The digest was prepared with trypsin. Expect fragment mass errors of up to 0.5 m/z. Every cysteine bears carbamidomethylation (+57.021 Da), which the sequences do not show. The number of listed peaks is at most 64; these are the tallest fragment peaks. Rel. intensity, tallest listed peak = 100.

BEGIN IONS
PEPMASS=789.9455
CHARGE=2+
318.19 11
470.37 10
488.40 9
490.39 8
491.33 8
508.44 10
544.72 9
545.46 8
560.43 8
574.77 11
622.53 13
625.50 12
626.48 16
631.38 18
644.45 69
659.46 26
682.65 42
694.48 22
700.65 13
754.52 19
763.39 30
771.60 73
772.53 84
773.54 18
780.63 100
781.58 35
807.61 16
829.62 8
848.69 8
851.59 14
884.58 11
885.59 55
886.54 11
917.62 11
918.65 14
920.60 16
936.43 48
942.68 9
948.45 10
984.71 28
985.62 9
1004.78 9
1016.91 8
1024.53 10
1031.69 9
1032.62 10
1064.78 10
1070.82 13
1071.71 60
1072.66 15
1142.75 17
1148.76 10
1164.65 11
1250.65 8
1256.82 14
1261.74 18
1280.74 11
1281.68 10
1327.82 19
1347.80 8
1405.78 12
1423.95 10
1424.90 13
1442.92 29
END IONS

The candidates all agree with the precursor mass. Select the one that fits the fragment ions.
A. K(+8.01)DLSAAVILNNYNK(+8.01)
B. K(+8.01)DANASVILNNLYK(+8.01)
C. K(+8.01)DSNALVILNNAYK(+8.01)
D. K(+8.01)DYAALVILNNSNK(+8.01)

K(+8.01)DANASVILNNLYK(+8.01) (B).

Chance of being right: 0.99
Ion assignments: y2+ (318.19), b5-H2O+ (490.39), b5+ (508.44), y4+ (545.46), y5+ (659.46), b7+ (694.48), y6-H2O+ (754.52), y6+ (772.53), y6+ iso1 (773.54), precursor-H2O++ (780.63), b8+ (807.61), y7+ (885.59), y7+ iso1 (886.54), b9+ (920.60), y8+ (984.71), y8+ iso1 (985.62), y9+ (1071.71), y9+ iso1 (1072.66), y10+ (1142.75), b11+ (1148.76), y11+ (1256.82), b12+ (1261.74), y12+ (1327.82), b13+ (1424.90), y13+ (1442.92)